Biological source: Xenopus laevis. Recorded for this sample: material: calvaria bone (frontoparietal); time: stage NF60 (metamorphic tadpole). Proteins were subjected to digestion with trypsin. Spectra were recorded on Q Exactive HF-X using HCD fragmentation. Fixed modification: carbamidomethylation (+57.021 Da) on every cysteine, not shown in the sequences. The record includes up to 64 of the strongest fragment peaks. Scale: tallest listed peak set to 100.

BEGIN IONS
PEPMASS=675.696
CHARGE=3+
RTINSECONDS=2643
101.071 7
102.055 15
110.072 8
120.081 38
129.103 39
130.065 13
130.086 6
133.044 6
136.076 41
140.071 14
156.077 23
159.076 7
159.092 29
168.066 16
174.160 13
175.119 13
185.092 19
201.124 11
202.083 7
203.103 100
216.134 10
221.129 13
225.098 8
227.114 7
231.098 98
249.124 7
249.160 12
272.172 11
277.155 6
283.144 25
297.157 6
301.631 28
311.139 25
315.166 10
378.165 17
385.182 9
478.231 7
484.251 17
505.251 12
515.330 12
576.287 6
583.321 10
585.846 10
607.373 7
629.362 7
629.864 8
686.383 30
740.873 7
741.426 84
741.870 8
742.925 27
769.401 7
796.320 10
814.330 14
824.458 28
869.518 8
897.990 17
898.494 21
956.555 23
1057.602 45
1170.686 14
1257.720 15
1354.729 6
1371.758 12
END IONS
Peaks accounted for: 175.119 y1 +R | 515.330 y4 +LLN | 741.426 y6 +PE | 869.518 y7 +K | 956.555 y8 +S | 1057.602 y9 +T | 1170.686 y10 +L | 585.846 y10++ | 1257.720 y11 +S | 629.362 y11++ | 1371.758 y12 +N | 686.383 y12++ | 742.925 y13++ +L | 824.458 y14++ +Y | 897.990 y15++ +F | 231.098 b2 +TE | 378.165 b3 +F | 1354.729 y12-NH3 | 203.103 a2 | 201.124 SL internal | 202.083 NS internal | 216.134 SK internal | 249.160 YL-CO internal | 277.155 YL internal | 283.144 FY-CO internal | 297.157 LNS-H2O internal | 311.139 FY internal | 315.166 LNS internal | 478.231 YLNS internal | 102.055 imm E | 120.081 imm F | 136.076 imm Y | 629.864 y11++ 13C | 898.494 y15++ 13C
Assignment: TEFYLNSLTSKPELLNR
Confidence in the match: secure, 99%
Modifications: none; Elemental formula: C91H145N23O29; Matched intensity: 68%; Measured neutral mass: 2024.066 Da